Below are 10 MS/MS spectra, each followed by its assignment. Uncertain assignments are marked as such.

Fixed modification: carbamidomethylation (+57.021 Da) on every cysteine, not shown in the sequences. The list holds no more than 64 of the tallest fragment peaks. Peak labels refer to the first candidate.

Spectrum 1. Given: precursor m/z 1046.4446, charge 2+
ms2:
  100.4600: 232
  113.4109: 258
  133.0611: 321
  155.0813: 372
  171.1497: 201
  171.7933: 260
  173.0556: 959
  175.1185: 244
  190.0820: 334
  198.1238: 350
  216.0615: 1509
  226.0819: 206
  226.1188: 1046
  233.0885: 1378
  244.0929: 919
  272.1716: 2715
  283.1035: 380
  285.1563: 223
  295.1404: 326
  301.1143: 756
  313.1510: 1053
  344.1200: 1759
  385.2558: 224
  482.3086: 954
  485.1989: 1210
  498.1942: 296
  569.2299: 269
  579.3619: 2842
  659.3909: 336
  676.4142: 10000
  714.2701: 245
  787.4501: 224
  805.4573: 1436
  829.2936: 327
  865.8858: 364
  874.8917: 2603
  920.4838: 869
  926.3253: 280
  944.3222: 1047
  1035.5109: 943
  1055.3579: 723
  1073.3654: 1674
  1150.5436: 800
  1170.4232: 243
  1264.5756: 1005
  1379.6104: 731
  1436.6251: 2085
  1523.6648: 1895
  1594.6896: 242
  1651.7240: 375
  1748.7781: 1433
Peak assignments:
175.1185  y1 +R
272.1716  y2 +P
385.2558  y3 +L
482.3086  y4 +P
579.3619  y5 +P
676.4142  y6 +P
805.4573  y7 +E
920.4838  y8 +D
1035.5109  y9 +D
1150.5436  y10 +D
1264.5756  y11 +N
1379.6104  y12 +D
1436.6251  y13 +G
1523.6648  y14 +S
1594.6896  y15 +A
1651.7240  y16 +G
1748.7781  y17 +P
874.8917  y17 2+
216.0615  b2 +[+43.0058]-GD
344.1200  b3 +Q
498.1942  b5 +PG
569.2299  b6 +A
659.3909  y6-NH3
787.4501  y7-H2O
865.8858  y17-H2O 2+
155.0813  internal PG
173.0556  internal GD
198.1238  internal QP-CO
226.1188  internal QP
244.0929  internal DQ
313.1510  internal PGAS
485.1989  internal PGASGD
Candidate peptides:
1) [+43.0058]-GDQPGASGDNDDDEPPPLPR - 0.85
Calculated monoisotopic mass: 2090.8777 Da
Precursor mass error: -1.5 ppm
Share of listed intensity explained: 82%

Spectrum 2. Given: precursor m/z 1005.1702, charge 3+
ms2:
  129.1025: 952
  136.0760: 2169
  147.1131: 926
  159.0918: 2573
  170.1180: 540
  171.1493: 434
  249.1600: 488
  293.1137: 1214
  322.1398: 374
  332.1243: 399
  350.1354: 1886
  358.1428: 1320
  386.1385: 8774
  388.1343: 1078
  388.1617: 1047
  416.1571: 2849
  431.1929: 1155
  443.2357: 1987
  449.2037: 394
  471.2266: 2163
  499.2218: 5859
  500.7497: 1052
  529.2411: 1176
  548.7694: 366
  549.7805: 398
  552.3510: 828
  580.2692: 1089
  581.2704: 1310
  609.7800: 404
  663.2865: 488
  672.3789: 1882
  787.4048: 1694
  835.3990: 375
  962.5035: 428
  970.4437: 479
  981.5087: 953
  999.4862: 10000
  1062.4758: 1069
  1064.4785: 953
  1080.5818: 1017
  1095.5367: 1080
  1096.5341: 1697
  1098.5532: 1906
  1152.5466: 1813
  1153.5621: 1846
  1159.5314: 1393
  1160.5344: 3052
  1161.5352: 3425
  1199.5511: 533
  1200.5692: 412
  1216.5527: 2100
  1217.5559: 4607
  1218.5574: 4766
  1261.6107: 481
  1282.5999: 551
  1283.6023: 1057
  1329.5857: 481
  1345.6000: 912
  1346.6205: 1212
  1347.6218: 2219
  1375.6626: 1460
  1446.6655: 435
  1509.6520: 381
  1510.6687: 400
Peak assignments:
443.2357  y4
672.3789  y6 +TK
787.4048  y7 +D
999.4862  y9 +PD
1098.5532  y10 +V
549.7805  y10 2+
1261.6107  y11 +Y
1375.6626  y12 +N
416.1571  b3 +[+43.0058]-GEW
529.2411  b4 +I
981.5087  b9
1080.5818  b10 +V
388.1617  a3
136.0760  imm(Y)
159.0918  imm(W)
Candidate peptides:
1) [+43.0058]-GEWIKPGAVVIDCGINYVPDDTKPNGR - 0.35

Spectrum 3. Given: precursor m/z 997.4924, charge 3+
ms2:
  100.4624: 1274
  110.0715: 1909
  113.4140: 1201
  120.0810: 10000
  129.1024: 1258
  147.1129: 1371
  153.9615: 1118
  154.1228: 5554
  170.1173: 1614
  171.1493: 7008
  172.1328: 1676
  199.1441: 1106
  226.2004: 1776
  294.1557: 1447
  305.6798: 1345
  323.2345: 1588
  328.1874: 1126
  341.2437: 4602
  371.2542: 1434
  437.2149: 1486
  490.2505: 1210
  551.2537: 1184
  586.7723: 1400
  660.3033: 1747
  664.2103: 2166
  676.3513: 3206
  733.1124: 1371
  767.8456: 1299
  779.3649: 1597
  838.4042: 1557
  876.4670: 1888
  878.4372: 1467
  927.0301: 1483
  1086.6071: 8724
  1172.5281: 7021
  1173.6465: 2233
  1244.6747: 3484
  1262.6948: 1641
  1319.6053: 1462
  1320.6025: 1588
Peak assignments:
147.1129  y1 +K
490.2505  y4 +IDD
676.3513  y6 +SV
876.4670  y8 +TV
1086.6071  y10 +PL
1173.6465  y11 +S
1244.6747  y12 +A
294.1557  b2 +[+43.0058]-LH
838.4042  b7
1172.5281  b10 +YGN
586.7723  b10 2+
1319.6053  b11 +F
660.3033  b11 2+
129.1024  a1
328.1874  internal VID
110.0715  imm(H)
120.0810  imm(F)
1320.6025  b11 isotope
Candidate peptides:
1) [+43.0058]-LHLQSTDYGNFLANEASPLTVSVIDDK - 0.35

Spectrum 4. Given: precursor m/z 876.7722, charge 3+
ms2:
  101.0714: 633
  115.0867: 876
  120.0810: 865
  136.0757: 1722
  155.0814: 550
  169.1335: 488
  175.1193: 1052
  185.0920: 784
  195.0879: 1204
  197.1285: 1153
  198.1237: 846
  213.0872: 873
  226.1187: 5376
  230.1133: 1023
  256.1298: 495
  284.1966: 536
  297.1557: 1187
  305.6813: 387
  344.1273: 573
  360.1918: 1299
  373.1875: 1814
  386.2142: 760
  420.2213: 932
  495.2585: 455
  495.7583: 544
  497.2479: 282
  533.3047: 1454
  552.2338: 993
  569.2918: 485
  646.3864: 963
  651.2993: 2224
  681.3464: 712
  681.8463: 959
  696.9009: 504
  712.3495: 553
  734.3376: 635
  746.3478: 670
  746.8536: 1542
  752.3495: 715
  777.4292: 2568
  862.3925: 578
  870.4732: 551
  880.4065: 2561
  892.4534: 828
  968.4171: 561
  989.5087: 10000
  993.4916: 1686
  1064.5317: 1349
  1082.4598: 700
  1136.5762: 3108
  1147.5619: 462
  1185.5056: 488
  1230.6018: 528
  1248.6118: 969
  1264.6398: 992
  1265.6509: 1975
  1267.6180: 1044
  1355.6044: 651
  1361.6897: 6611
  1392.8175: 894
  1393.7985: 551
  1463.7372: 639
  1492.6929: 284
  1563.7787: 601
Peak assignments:
175.1193  y1 +R
420.2213  y4 +SAS
533.3047  y5 +L
646.3864  y6 +I
777.4292  y7 +M
892.4534  y8 +D
989.5087  y9 +P
495.2585  y9 2+
1136.5762  y10 +F
1264.6398  y11 +Q
1361.6897  y12 +P
681.3464  y12 2+
1563.7787  y14 +TT
195.0879  b2 +GH
552.2338  b5 +NGW
651.2993  b6 +V
752.3495  b7 +T
880.4065  b8 +Q
993.4916  b9 +I
497.2479  b9 2+
1064.5317  b10 +A
734.3376  b7-H2O
862.3925  b8-H2O
1147.5619  b11-H2O
1248.6118  b12-H2O
185.0920  internal PD-CO
198.1237  internal PQ-CO
213.0872  internal PD
226.1187  internal PQ
230.1133  internal TQ
344.1273  internal PDM
373.1875  internal PQF
101.0714  imm(Q)
120.0810  imm(F)
495.7583  y9 2+ isotope
681.8463  y12 2+ isotope
1265.6509  y11 isotope
Candidate peptides:
1) GHNGWVTQIATTPQFPDMILSASR via the M+1 peak - 0.90
Calculated monoisotopic mass: 2626.2962 Da
Share of listed intensity explained: 75%

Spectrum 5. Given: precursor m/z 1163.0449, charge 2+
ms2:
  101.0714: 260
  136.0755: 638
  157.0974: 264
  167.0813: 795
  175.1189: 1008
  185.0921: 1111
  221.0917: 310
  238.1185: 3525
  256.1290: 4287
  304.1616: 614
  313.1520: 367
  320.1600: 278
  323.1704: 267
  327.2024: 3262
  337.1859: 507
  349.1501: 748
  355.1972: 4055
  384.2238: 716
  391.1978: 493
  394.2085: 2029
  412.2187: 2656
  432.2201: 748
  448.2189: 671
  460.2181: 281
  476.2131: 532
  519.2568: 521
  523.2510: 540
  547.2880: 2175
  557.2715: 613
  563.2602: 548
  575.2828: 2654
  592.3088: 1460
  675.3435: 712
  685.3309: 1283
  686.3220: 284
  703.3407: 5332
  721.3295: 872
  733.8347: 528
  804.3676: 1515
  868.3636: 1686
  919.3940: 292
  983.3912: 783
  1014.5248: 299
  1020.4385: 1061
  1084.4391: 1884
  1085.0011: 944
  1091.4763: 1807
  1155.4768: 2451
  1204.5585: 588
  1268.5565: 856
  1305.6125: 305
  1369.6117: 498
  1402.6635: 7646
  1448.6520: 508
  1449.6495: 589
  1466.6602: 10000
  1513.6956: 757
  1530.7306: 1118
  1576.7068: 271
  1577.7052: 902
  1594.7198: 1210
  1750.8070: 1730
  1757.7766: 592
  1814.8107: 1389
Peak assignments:
175.1189  y1 +R
304.1616  y2 +E
432.2201  y3 +Q
563.2602  y4 +M
721.3295  y6 +GT
868.3636  y7 +M[+15.9949]
983.3912  y8 +D
1084.4391  y9 +T
1155.4768  y10 +A
1268.5565  y11 +L
1369.6117  y12 +T
1466.6602  y13 +P
733.8347  y13 2+
1594.7198  y14 +Q
1757.7766  y15 +Y
1814.8107  y16 +G
1085.0011  y20 2+
157.0974  b1 +[+43.0058]-I
412.2187  b4 +PSA
804.3676  y7-CH4SO
919.3940  y8-CH4SO
1020.4385  y9-CH4SO
1091.4763  y10-CH4SO
1204.5585  y11-CH4SO
1305.6125  y12-CH4SO
1402.6635  y13-CH4SO
1448.6520  y13-H2O
1530.7306  y14-CH4SO
1576.7068  y14-H2O
1577.7052  y14-NH3
1750.8070  y16-CH4SO
323.1704  b3-H2O
394.2085  b4-H2O
384.2238  a4
238.1185  internal PSA-H2O
256.1290  internal PSA
320.1600  internal VGY
349.1501  internal GYQ
355.1972  internal PSAV
391.1978  internal AVGY
448.2189  internal VGYQ
575.2828  internal PSAVGY
101.0714  imm(Q)
136.0755  imm(Y)
1449.6495  y13-H2O isotope
Candidate peptides:
1) [+43.0058]-IPSAVGYQPTLATDM[+15.9949]GTMQER - 0.90
Calculated monoisotopic mass: 2324.0777 Da
Precursor mass error: -1.0 ppm
Share of listed intensity explained: 76%

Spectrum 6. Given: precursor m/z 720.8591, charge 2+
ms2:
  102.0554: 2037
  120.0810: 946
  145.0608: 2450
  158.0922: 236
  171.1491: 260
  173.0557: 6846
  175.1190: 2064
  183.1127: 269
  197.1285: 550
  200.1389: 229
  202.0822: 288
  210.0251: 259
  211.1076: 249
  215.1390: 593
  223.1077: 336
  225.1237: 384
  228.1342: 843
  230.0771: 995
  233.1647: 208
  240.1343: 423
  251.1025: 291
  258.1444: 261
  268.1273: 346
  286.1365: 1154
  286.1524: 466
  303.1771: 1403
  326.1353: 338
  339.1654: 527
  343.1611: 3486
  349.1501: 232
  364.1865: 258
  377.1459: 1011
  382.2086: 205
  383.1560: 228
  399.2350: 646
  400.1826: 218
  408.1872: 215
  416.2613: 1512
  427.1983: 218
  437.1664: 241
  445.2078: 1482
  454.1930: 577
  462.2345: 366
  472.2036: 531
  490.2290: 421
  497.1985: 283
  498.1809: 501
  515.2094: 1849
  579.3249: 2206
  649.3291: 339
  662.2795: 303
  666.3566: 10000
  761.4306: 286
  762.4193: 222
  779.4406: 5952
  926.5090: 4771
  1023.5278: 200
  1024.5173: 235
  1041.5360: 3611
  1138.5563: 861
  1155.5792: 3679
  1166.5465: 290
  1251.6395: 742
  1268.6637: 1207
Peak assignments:
175.1190  y1 +R
303.1771  y2 +Q
416.2613  y3 +L
579.3249  y4 +Y
666.3566  y5 +S
779.4406  y6 +I
926.5090  y7 +F
1041.5360  y8 +D
1155.5792  y9 +N
1268.6637  y10 +L
173.0557  b1 +[+43.0058]-E
286.1365  b2 +L
400.1826  b3 +N
515.2094  b4 +D
662.2795  b5 +F
158.0922  y1-NH3
286.1524  y2-NH3
399.2350  y3-NH3
649.3291  y5-NH3
761.4306  y6-H2O
762.4193  y6-NH3
1023.5278  y8-H2O
1024.5173  y8-NH3
1251.6395  y10-NH3
268.1273  b2-H2O
383.1560  b3-NH3
497.1985  b4-H2O
498.1809  b4-NH3
145.0608  a1
258.1444  a2
200.1389  internal LN-CO
202.0822  internal ND-CO
223.1077  internal SY-CO
228.1342  internal LN
230.0771  internal ND
251.1025  internal SY
343.1611  internal LND
364.1865  internal ISY
377.1459  internal NDF
490.2290  internal LNDF
102.0554  imm(E)
120.0810  imm(F)
Candidate peptides:
1) [+43.0058]-ELNDFISYLQR - 0.90
Calculated monoisotopic mass: 1439.7045 Da
Precursor mass error: -0.6 ppm
Share of listed intensity explained: 88%

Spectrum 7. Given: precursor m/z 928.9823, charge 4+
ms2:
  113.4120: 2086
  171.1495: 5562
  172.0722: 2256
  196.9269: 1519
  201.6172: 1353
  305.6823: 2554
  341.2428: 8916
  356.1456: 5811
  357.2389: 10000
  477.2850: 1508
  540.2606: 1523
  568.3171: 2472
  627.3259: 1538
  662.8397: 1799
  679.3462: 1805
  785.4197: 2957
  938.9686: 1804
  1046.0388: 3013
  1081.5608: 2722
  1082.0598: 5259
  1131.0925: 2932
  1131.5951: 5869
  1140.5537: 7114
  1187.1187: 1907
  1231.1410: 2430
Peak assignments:
477.2850  y4
679.3462  y6 +SD
938.9686  y18 2+
1046.0388  y20 2+ +TI
1081.5608  y21 2+ +A
1131.0925  y22 2+ +V
172.0722  b1 +[+43.0058]-Q
785.4197  b7
1140.5537  b10 +PEE
627.3259  b11 2+ +I
662.8397  b12 2+ +A
356.1456  internal PEE
1082.0598  y21 2+ isotope
1131.5951  y22 2+ isotope
Candidate peptides:
1) [+43.0058]-QSKPVTTPEEIAQVATISANGDKDIGNIISDAMKK - 0.40

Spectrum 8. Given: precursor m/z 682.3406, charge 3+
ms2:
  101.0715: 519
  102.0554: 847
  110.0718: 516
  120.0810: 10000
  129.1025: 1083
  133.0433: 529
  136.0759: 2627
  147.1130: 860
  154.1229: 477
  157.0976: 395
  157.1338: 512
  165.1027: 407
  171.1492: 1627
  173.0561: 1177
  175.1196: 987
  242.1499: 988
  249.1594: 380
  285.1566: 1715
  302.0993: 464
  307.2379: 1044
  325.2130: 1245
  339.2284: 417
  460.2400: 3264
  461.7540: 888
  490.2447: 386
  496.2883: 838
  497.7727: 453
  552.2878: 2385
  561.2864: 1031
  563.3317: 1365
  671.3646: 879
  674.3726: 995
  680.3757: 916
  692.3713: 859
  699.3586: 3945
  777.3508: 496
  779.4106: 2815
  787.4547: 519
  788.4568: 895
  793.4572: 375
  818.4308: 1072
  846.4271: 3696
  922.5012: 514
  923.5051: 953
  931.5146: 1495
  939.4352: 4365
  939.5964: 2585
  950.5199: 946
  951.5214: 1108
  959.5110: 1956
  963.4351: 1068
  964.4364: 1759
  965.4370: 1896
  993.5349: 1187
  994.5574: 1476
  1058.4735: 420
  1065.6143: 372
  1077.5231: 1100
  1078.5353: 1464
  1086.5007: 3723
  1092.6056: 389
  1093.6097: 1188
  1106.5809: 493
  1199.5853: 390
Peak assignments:
147.1130  y1 +K
563.3317  y4 +YRP
692.3713  y5 +E
779.4106  y6 +S
939.4352  y7 +C
1086.5007  y8 +F
1199.5853  y9 +L
552.2878  b5
699.3586  b6 +F
846.4271  b7 +F
959.5110  b8 +L
1106.5809  b9 +F
129.1025  y1-H2O
671.3646  a6
818.4308  a7
931.5146  a8
102.0554  imm(E)
120.0810  imm(F)
133.0433  imm(C(cam))
136.0759  imm(Y)
Candidate peptides:
1) [+43.0058]-RPPSAFFLFCSEYRPK - 0.65

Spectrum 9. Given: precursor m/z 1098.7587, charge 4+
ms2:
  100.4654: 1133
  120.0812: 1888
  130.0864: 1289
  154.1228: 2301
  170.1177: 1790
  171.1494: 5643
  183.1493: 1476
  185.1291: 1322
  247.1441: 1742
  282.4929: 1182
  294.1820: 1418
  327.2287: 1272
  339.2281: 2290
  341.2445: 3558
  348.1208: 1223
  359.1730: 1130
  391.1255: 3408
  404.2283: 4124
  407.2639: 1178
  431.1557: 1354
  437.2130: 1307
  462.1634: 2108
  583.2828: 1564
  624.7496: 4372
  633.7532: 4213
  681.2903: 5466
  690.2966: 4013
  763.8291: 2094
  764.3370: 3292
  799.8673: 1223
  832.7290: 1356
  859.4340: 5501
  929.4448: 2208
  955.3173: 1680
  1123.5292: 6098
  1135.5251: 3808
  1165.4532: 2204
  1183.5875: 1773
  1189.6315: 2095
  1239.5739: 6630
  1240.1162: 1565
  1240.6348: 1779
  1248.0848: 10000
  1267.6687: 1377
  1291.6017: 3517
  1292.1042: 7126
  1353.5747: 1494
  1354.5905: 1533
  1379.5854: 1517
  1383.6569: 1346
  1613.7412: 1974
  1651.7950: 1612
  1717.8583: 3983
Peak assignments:
404.2283  y3 +QTR
929.4448  y7
1123.5292  y9 +GH
1353.5747  y11 +DD
1613.7412  y13 +FL
1135.5251  y20 2+
1248.0848  y22 2+ +PQ
1291.6017  y23 2+ +S
1383.6569  y25 2+ +AL
955.3173  b8
1165.4532  b10 +PI
633.7532  b11 2+ +T
1379.5854  b12 +L
690.2966  b12 2+
763.8291  b13 2+ +F
1239.5739  y22-NH3 2+
624.7496  b11-H2O 2+
681.2903  b12-H2O 2+
185.1291  internal AL
247.1441  internal FV
583.2828  internal PQGTAQ
120.0812  imm(F)
764.3370  b13 2+ isotope
1292.1042  y23 2+ isotope
Candidate peptides:
1) SSDCM[+15.9949]KDDPITLFVALSPQGTAQGELFLDDGHTFNYQTR via the M+1 peak - 0.90
Calculated monoisotopic mass: 4390.0158 Da
Share of listed intensity explained: 59%

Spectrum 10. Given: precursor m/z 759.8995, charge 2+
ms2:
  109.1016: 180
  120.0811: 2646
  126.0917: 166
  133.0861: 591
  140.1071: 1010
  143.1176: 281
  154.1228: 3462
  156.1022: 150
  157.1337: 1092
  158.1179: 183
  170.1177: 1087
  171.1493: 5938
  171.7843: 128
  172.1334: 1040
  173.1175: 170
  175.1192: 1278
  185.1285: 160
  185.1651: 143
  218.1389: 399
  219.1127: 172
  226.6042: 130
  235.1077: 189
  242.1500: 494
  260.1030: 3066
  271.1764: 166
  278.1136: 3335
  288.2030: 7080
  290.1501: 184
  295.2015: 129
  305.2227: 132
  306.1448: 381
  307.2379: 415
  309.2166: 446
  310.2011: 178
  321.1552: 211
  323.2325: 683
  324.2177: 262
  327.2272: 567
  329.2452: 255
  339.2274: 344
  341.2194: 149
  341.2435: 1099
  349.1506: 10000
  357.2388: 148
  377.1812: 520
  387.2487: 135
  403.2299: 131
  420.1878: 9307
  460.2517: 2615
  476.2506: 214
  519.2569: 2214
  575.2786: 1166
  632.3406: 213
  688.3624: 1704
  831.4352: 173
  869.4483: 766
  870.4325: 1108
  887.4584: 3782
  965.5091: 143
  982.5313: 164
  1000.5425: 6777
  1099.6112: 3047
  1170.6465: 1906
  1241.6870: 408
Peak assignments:
175.1192  y1 +R
288.2030  y2 +I
403.2299  y3 +D
460.2517  y4 +G
575.2786  y5 +D
688.3624  y6 +L
887.4584  y8 +QA
1000.5425  y9 +I
1099.6112  y10 +V
1170.6465  y11 +A
1241.6870  y12 +A
278.1136  b2 +[+43.0058]-SF
349.1506  b3 +A
420.1878  b4 +A
519.2569  b5 +V
632.3406  b6 +I
831.4352  b8 +QA
271.1764  y2-NH3
869.4483  y8-H2O
870.4325  y8-NH3
982.5313  y9-H2O
260.1030  b2-H2O
321.1552  a3
157.1337  internal AL-CO
185.1285  internal AL
219.1127  internal FA
242.1500  internal IQ
290.1501  internal FAA
341.2194  internal VIQ
120.0811  imm(F)
Candidate peptides:
1) [+43.0058]-SFAAVIQALDGDIR - 0.90
Calculated monoisotopic mass: 1517.7838 Da
Precursor mass error: +0.4 ppm
Share of listed intensity explained: 75%

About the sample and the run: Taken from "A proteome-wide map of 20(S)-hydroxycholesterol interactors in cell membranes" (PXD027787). Sample species: Mus musculus. Sample conditions: strain: NIH3T3; material: cell lysate; extract: biotinylated 20(S)-hydroxycholesterol probe pulldown. The sample was digested using trypsin. The peptide ions were fragmented by HCD.